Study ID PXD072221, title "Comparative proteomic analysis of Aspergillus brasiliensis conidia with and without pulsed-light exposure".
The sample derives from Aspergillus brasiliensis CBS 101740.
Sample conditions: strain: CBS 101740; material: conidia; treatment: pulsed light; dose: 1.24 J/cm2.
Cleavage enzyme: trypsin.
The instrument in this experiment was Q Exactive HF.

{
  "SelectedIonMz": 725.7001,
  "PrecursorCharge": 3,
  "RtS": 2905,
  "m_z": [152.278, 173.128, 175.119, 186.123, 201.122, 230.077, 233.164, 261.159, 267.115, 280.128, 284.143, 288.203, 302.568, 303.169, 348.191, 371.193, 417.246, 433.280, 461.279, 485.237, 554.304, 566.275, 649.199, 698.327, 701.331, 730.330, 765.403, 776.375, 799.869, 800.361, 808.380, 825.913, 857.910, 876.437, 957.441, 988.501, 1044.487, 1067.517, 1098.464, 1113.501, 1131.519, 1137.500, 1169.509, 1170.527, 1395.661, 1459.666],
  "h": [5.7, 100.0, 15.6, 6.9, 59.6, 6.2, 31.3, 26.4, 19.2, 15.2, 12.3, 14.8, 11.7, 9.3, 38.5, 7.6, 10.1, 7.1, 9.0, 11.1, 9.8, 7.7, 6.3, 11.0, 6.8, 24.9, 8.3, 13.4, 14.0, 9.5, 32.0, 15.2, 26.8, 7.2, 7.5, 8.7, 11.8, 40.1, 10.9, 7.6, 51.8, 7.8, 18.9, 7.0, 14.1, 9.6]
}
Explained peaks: 175.119 -> y1 +R | 288.203 -> y2 +I | 417.246 -> y3 +E | 554.304 -> y4 +H | 701.331 -> y5 +M[Oxidation] | 957.441 -> y7 +QQ | 1044.487 -> y8 +S | 1131.519 -> y9 +S | 1459.666 -> y12 +DNV | 730.330 -> y12++ | 808.380 -> y14++ +GV | 857.910 -> y15++ +V | 201.122 -> b2 +TV | 348.191 -> b3 +F | 461.279 -> b4 +I | 765.403 -> y6-CH4SO | 1067.517 -> y9-CH4SO | 1113.501 -> y9-H2O | 1395.661 -> y12-CH4SO | 776.375 -> y14-CH4SO++ | 799.869 -> y14-NH3++ | 825.913 -> y15-CH4SO++ | 173.128 -> a2 | 433.280 -> a4 | 230.077 -> int DN | 233.164 -> int FI-CO | 261.159 -> int FI | 371.193 -> int VGVD
Candidate: TVFIVGVDNVSSQQM[Oxidation]HEIR (99%)
Theoretical neutral mass: 2174.0790 Da | Error: -0.2 ppm | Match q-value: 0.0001 | From protein: 60S acidic ribosomal protein P0 (ASPBRDRAFT_120598, A0A1L9UU18) | Stretches of unproven order: T1-V2, G6-V7, D8-V10